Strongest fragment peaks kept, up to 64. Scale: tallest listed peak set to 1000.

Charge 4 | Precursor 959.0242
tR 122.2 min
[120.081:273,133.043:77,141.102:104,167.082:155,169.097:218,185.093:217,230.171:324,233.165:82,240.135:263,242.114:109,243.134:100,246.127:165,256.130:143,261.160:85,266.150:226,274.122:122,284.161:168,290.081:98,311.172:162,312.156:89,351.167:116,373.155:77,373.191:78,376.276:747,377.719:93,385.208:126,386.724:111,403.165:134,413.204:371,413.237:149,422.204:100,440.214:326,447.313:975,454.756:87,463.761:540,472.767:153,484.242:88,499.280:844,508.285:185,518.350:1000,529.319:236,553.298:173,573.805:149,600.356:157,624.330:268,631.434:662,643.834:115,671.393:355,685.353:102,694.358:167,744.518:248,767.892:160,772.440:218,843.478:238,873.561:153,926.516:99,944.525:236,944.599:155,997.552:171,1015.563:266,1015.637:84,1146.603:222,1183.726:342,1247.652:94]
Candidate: [TMT6plex]-AIDAATATAMTGTFLEC[Carbamidomethyl]IVAPSVEPAAAEILAAK[TMT6plex]
Estimated confidence: confident
PTMs: a TMT 6/10/11-plex tag on the N-terminus, carbamidomethylation on C17 and a TMT 6/10/11-plex tag on K34 | Elemental formula: C164[13C]8H284N38[15N]2O53S2 | Theoretical neutral mass: 3832.0408 Da | Precursor mass error: +7.0 ppm | Intensity explained: 75% | Neutral mass: 3832.068 Da | Order taken from the database: A1-D3, G12-E24, P25-A26
Peak annotations: 376.276 y1, 447.313 y2, 518.350 y3, 631.434 y4, 744.518 y5, 873.561 y6, 944.599 y7, 1015.637 y8, 1183.726 y10, 529.319 b3, 600.356 b4, 671.393 b5, 772.440 b6, 843.478 b7, 944.525 b8, 1015.563 b9, 1146.603 b10, 1247.652 b11, 926.516 b8-H2O, 997.552 b9-H2O, 141.102 int AP-CO, 167.082 int PS-H2O, 169.097 int AP, 185.093 int PS, 233.165 int FL-CO, 240.135 int PAA, 243.134 int LE, 246.127 int C[Carbamidomethyl]I-CO, 256.130 int APS, 261.160 int FL, 266.150 int PSV-H2O, 274.122 int C[Carbamidomethyl]I, 284.161 int PSV, 290.081 int EC[Carbamidomethyl], 311.172 int PAAA, 373.191 int C[Carbamidomethyl]IV, 385.208 int AAEI, 403.165 int LEC[Carbamidomethyl], 413.204 int PSVE, 440.214 int PAAAE, 553.298 int PAAAEI, 120.081 immonium F, 133.043 immonium C(cam), 230.171 intact tag

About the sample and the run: Sample organism: Synechococcus elongatus PCC 7942 = FACHB-805. Experimental condition: strain: PCC 7942; method: TMT labelling, nanoLC-MS/MS Q Exactive HF-X, HCD DDA; mixed conditions: uninduced, 2 h induced, 4 h induced degron system (3 replicates each). The proteins had been digested by trypsin.